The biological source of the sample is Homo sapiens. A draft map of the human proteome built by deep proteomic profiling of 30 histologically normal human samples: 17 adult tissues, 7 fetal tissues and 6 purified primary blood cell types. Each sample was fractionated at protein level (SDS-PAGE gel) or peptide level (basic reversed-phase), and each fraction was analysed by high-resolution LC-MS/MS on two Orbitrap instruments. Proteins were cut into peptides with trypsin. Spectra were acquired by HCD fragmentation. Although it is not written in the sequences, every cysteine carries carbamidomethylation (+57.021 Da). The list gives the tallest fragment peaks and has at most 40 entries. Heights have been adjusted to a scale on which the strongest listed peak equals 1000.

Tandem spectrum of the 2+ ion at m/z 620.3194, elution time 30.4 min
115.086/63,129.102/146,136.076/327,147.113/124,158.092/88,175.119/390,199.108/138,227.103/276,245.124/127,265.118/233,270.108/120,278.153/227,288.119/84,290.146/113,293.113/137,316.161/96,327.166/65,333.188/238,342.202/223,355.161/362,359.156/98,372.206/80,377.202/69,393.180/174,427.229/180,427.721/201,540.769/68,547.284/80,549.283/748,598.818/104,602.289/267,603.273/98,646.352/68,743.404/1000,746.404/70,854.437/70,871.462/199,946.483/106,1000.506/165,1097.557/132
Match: [Carbamyl]-VPEQPVKEDR
Probability correct: 99%
Chemical formula: C52H86N16O19
Intensity explained: 59%
Protein: A-kinase anchor protein 3 (AKAP3, O75969)
Protein positions: 617-626
Species: Homo sapiens
Peak annotations:
a1 115.09
y1-NH3 158.09
y1 175.12
int(PE-CO) 199.11
int(PE) 227.10
y2 290.15
int(PEQ) 355.16
y6²⁺ 372.21
y7-H2O²⁺ 427.23
y7-NH3²⁺ 427.72
y9-NH3²⁺ 540.77
y4 547.28
y9²⁺ 549.28
y5 646.35
y6 743.40
y7-NH3 854.44
y7 871.46
y8 1000.51
y9 1097.56